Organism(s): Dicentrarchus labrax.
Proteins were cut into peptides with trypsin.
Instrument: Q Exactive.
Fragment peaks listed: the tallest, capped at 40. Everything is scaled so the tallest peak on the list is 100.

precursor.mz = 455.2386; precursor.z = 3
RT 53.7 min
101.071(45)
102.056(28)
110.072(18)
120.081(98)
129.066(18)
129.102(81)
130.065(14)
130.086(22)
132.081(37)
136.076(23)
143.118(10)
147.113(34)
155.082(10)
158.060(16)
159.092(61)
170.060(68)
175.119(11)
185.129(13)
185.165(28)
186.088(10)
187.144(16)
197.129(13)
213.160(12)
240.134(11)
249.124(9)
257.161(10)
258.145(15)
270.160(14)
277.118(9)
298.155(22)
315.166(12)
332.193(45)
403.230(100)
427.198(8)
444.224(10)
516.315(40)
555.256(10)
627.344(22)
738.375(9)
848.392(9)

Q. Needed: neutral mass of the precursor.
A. 1362.694 Da, calculated as (m/z − 1.00728) × 3.

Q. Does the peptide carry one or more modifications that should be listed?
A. Nope.

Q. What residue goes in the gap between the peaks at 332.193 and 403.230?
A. Observed 71.037, residue mass 71.037, matched to alanine (A).

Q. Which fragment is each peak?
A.
147.113	y1
332.193	y3
403.230	y4
516.315	y5
444.224	b3
848.392	b6
129.102	y1-H2O
130.086	y1-NH3
257.161	y2-H2O
258.145	y2-NH3
315.166	y3-NH3
627.344	y6-NH3
298.155	b2-NH3
427.198	b3-NH3
129.066	int AG
185.129	int LA
186.088	int GQ
249.124	int EF-CO
277.118	int EF
101.071	imm. Q
102.056	imm. E
120.081	imm. F
159.092	imm. W

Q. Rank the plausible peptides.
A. WKEFEQLAGQK (prob. 0.99)

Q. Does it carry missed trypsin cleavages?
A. The enzyme failed to cut after K2, giving a count of 1.

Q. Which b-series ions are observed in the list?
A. b3 and b6.

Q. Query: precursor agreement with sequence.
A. We calculate m/z 455.2383, so the error is +0.6 ppm.